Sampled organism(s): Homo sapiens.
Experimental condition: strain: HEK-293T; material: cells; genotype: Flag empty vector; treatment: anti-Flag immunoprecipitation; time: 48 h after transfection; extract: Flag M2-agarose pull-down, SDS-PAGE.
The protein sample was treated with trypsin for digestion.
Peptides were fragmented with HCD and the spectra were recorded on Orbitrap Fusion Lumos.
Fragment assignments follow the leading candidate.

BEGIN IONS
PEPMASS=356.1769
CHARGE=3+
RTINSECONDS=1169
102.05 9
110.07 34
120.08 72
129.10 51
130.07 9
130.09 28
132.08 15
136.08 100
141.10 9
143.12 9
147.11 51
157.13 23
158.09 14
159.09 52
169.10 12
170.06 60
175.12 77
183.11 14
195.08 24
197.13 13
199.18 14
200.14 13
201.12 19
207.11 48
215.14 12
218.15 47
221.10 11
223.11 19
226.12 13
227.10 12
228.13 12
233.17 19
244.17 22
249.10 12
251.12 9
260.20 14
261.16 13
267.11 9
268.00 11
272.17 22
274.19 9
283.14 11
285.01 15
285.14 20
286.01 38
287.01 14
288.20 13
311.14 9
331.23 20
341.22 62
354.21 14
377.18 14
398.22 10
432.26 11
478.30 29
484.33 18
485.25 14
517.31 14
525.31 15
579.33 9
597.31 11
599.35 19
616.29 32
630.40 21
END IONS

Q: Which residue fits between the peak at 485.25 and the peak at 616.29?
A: Observed 131.04, residue mass 131.04, matched to methionine (M).

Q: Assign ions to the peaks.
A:
| m/z | ion |
|---|---|
| 175.12 | y(1) |
| 485.25 | y(3) |
| 616.29 | y(4) |
| 377.18 | y(5)^2 |
| 226.12 | b(4)^2 |
| 158.09 | y(1)-NH3 |
| 157.13 | a(2) |
| 102.05 | imm E |
| 110.07 | imm H |
| 120.08 | imm F |
| 136.08 | imm Y |

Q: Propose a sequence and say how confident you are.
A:
1. AIEHMFYR - 0.98

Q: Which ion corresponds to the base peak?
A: The ion observed at m/z 136.08 is imm Y. It represents the immonium ion of tyrosine.

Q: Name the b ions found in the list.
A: b4.

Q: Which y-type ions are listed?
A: y1, y3, y4 and y5.

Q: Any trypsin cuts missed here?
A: No.